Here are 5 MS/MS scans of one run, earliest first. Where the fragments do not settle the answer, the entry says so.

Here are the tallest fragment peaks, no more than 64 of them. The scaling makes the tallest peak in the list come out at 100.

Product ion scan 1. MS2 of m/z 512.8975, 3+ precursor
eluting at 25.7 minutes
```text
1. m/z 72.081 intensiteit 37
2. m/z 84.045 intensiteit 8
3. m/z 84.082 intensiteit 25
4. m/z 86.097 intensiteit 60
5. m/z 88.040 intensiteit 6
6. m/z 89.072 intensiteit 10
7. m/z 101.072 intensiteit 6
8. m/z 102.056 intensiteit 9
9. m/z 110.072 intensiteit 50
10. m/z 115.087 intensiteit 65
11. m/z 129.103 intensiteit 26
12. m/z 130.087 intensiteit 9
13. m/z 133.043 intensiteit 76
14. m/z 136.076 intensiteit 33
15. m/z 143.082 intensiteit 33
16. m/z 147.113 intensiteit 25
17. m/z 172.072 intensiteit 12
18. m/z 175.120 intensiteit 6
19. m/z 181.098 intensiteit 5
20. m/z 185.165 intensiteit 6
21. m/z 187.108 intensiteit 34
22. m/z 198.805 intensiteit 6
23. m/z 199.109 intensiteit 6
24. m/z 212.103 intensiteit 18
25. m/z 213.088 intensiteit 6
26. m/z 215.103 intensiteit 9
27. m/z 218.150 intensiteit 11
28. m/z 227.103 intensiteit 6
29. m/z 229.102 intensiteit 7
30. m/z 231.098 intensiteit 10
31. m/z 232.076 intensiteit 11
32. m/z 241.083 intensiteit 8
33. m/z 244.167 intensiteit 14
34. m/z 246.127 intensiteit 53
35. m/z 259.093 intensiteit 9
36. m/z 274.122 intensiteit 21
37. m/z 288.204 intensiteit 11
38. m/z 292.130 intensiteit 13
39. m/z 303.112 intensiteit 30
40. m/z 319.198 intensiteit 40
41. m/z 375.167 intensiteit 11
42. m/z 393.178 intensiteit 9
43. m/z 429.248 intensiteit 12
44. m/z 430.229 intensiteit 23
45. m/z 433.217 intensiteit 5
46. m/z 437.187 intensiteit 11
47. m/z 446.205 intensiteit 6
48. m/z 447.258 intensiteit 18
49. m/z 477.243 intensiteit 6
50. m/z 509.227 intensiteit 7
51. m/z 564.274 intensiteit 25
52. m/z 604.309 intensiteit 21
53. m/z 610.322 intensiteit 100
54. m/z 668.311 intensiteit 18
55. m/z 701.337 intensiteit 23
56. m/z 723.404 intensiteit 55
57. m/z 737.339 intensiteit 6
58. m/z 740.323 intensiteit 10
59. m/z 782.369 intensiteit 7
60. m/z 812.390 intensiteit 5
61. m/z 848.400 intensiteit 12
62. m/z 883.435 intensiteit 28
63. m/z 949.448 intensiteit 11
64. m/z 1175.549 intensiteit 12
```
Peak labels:
mz,ion
175.120,y1
477.243,y4
564.274,y5
701.337,y6
848.400,y7
949.448,y8
1175.549,y10
215.103,b2
88.040,a1
187.108,a2
72.081,immonium V
84.045,immonium E-H2O
102.056,immonium E
110.072,immonium H
Possible identities:
1. DVM(+15.99)PETFHSSNTR 0.99
Formula: C63H97N19O24S; Matched intensity: 20%; Precursor neutral mass: 1535.671 Da
Likely interfering peptide: AAC(+57.02)LYQTAK [z=2] - b2 143.082, y1 147.113, y2 218.150, b3 303.112, y3 319.198, y4 447.258, y5 610.322, y6 723.404, y7 883.435

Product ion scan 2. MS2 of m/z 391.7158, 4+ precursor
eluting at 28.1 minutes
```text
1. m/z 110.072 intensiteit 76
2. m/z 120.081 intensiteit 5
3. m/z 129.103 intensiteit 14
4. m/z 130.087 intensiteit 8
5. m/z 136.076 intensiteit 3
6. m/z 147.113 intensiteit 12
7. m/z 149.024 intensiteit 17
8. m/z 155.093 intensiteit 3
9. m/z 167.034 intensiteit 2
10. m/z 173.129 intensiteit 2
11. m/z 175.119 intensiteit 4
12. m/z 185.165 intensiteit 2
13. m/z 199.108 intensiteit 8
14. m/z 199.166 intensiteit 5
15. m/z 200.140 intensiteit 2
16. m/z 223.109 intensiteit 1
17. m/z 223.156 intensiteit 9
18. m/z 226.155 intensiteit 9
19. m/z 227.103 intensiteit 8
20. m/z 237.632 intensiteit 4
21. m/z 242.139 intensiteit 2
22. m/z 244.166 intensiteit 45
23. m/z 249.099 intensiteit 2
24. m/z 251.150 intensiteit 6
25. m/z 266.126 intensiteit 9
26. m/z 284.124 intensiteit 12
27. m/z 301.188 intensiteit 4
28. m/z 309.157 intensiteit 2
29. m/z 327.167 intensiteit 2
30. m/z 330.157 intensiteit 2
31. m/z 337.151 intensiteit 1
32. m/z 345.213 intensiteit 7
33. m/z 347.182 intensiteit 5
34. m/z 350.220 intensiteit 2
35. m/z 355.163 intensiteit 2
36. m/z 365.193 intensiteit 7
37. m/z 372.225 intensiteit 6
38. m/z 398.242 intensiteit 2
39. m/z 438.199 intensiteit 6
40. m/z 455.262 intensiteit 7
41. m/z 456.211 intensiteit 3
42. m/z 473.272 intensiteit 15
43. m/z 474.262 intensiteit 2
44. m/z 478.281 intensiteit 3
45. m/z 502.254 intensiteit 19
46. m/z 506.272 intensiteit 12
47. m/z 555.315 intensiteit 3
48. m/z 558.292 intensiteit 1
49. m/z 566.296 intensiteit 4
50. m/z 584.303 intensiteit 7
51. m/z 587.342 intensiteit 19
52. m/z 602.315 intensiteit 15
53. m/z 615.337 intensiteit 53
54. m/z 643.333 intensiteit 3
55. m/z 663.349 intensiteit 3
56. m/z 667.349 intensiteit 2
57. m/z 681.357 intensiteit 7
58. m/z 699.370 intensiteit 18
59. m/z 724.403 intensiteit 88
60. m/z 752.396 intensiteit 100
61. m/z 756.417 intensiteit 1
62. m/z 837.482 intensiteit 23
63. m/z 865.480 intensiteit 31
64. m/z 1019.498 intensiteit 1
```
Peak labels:
mz,ion
147.113,y1
244.166,y2
345.213,y3
473.272,y5
602.315,y6
699.370,y7
266.126,b2
365.193,b3
502.254,b4
615.337,b5
752.396,b6
865.480,b7
129.103,y1-H2O
130.087,y1-NH3
226.155,y2-H2O
398.242,y4-H2O
455.262,y5-H2O
584.303,y6-H2O
681.357,y7-H2O
249.099,b2-NH3
347.182,b3-H2O
587.342,a5
724.403,a6
837.482,a7
199.108,int. TP
223.156,int. HL-CO
227.103,int. PE
251.150,int. HL
284.124,int. PEG
327.167,int. GATP
350.220,int. VHL
355.163,int. PEGA
456.211,int. PEGAT
478.281,int. QVHL
110.072,immonium H
Possible identities:
1. HQVHLHIPEGATPK 0.99
Formula: C70H110N22O19; Matched intensity: 86%; Precursor neutral mass: 1562.834 Da

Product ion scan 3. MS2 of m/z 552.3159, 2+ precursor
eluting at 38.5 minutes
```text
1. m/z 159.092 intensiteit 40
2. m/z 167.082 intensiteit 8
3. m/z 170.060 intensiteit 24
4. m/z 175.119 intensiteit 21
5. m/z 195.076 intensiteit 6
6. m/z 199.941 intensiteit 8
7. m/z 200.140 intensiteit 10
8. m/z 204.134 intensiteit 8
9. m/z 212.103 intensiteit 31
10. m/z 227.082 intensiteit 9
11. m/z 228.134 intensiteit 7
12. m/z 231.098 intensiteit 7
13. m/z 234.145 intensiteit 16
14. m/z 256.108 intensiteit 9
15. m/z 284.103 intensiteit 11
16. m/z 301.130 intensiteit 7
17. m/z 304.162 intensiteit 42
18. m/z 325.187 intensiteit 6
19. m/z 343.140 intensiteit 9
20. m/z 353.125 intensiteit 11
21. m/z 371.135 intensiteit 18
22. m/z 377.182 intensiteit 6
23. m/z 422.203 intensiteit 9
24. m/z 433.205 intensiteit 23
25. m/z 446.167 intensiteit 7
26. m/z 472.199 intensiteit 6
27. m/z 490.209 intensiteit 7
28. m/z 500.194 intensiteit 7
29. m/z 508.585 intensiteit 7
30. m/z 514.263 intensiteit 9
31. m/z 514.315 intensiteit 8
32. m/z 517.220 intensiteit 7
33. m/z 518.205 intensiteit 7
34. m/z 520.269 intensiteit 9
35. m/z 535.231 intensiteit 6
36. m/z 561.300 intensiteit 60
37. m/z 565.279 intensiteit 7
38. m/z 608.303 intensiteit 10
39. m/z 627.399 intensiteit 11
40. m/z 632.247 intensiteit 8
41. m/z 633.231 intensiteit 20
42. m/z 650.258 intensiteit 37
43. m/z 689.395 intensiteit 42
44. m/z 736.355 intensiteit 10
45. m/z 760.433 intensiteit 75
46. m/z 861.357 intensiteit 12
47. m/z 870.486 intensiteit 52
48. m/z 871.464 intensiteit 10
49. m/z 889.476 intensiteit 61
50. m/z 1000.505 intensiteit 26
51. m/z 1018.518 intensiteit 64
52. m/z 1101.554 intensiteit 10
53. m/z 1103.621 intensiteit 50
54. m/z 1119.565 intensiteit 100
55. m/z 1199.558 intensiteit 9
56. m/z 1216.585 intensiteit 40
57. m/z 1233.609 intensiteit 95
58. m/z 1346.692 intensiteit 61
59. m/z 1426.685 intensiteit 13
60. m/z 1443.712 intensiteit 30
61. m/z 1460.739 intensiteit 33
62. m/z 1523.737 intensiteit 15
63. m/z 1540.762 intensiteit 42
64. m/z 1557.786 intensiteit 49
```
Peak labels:
mz,ion
234.145,y2
514.315,b4
627.399,b5
870.486,b7
1103.621,precursor
Possible identities:
1. RFPLLQDSK 0.90
Formula: C50H82N14O14; Matched intensity: 9%; Precursor neutral mass: 1102.617 Da
Likely interfering peptide: WGGSFDPNLNTEEAKKEER [z=4] - y1 175.119, b3 301.130, y2 304.162, y3 433.205, b5 535.231, y4 561.300, b6 650.258, y5 689.395, y6 760.433, b8 861.357, y7 889.476, y8 1018.518, y9 1119.565, y10 1233.609, y11 1346.692, y12 1460.739, y13 1557.786

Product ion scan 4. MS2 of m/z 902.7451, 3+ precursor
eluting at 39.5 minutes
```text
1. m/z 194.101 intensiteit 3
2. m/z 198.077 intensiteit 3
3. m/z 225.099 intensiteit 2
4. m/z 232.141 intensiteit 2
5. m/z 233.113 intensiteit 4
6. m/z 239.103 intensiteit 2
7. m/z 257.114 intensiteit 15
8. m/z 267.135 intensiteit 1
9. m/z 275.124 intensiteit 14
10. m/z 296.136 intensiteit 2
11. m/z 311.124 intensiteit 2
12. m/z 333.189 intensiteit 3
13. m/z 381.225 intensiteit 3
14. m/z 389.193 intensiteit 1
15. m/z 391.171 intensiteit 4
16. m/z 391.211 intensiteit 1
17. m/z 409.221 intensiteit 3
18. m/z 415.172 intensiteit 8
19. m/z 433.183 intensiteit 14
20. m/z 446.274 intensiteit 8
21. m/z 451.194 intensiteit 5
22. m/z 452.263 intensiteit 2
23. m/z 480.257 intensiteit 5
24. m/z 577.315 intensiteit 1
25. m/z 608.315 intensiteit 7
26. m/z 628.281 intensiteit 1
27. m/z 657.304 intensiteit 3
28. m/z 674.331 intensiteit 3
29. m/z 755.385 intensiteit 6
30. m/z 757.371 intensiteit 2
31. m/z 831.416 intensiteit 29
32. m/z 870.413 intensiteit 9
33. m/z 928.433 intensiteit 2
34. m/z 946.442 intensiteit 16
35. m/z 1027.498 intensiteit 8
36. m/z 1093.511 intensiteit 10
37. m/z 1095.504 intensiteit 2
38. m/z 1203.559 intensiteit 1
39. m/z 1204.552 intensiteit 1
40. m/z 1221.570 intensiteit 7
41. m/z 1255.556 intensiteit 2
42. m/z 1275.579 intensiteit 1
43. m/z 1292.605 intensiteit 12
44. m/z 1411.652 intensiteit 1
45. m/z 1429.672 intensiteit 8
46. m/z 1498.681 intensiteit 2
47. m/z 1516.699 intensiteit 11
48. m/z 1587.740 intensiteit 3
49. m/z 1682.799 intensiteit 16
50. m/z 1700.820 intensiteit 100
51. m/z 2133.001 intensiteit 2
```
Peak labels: -
Possible identities: unknown
Precursor neutral mass: 2705.213 Da

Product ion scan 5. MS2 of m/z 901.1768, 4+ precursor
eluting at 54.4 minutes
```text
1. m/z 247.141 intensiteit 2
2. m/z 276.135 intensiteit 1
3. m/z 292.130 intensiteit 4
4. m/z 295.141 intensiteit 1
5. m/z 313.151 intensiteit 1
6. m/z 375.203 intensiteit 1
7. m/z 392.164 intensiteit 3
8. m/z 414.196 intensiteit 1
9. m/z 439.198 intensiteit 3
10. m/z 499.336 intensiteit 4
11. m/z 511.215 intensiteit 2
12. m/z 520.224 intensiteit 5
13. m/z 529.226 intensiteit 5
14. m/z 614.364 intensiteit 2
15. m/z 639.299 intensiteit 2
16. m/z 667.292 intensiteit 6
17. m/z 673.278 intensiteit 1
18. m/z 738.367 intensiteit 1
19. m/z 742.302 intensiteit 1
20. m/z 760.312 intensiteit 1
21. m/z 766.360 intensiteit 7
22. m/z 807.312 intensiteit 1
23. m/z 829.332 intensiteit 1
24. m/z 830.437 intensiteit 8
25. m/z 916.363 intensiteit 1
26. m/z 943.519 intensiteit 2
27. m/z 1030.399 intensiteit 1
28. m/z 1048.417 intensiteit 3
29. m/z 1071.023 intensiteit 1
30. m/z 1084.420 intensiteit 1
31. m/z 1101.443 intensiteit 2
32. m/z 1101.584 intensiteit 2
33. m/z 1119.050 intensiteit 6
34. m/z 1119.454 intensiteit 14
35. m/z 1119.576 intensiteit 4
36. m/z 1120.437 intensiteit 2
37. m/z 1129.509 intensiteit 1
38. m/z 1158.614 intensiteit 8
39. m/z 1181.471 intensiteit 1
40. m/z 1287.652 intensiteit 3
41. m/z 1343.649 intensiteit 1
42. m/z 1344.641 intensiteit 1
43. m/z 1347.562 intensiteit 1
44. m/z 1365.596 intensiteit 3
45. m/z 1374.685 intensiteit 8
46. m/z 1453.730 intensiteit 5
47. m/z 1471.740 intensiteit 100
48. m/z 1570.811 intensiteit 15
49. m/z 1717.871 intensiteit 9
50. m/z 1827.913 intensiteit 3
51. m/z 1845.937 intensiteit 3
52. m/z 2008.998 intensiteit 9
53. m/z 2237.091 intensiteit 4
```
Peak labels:
mz,ion
499.336,y4
614.364,y5
830.437,y7
943.519,y8
1101.584,y10
1158.614,y11
1287.652,y12
1374.685,y13
1471.740,y14
1570.811,y15
1717.871,y16
1845.937,y17
2008.998,y18
2237.091,y20
1119.050,y20++
247.141,b2
1365.596,b14
1453.730,y14-H2O
1827.913,y17-H2O
276.135,int. QF
292.130,int. YQ
295.141,int. PSQ-H2O
313.151,int. PSQ
375.203,int. QFV
392.164,int. PMY
414.196,int. PSQT
439.198,int. YQF
520.224,int. PMYQ
529.226,int. PSQTD
667.292,int. PMYQF
766.360,int. PMYQFV
Possible identities:
1. FVPSQTDSGSSSNAPMYQFVPSEGGTISEDRPVK 0.90
Formula: C155H237N41O56S; Matched intensity: 83%; Precursor neutral mass: 3600.678 Da

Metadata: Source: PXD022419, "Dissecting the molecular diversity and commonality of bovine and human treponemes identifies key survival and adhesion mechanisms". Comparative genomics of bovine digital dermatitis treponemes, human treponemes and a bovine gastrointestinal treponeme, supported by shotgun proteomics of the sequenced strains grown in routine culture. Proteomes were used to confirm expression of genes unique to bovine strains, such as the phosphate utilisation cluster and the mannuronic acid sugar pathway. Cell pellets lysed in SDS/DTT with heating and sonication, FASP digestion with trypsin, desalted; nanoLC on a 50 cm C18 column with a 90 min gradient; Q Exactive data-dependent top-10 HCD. Recorded for this sample: organism: Treponema phagedenis; material: cell pellet. Enzyme used for proteolysis: trypsin. Data were collected on Q Exactive.